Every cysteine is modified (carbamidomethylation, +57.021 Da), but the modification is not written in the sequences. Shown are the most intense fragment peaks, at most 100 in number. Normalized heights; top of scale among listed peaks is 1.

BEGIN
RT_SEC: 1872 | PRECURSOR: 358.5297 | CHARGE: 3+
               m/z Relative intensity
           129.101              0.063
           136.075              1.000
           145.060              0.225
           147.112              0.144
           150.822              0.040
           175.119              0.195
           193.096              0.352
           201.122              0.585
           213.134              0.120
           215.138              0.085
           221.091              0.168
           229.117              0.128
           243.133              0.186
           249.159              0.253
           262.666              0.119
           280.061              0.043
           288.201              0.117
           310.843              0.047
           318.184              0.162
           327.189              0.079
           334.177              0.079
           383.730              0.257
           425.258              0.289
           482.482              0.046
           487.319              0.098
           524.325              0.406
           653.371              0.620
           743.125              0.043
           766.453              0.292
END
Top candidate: SGYLEVHLR [0.99]
PTMs: none
Elemental formula: C48H76N14O14
Mass error: +0.7 ppm
Bond coverage: 7 of 8
From protein: Delta-like protein (dsl-6, O45602)
Neutral mass: 1072.567 Da
Cleavage: one end was not made by the enzyme
Order not fixed by the main ion series: S1-G2
Assigned peaks: y1+ (175.119); y2+ (288.201); y3+ (425.258); y3++ (213.134); y4+ (524.325); y4++ (262.666); y5+ (653.371); y5++ (327.189); y6+ (766.453); y6++ (383.730); b2+ (145.060); y5-H2O++ (318.184); internal GY-CO (193.096); internal EV-CO (201.122); internal LE-CO (215.138); internal GY (221.091); internal EV (229.117); internal LE (243.133); internal GYL (334.177); imm(Y) (136.075)

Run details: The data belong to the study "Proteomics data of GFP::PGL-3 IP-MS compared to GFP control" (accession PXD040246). Biological source: Caenorhabditis elegans. Recorded for this sample: material: embryos; treatment: heat stress (26 °C); extract: GFP-Trap immunoprecipitation. Cleaved with trypsin. The spectra come from Orbitrap Exploris 480, and fragmentation was by HCD.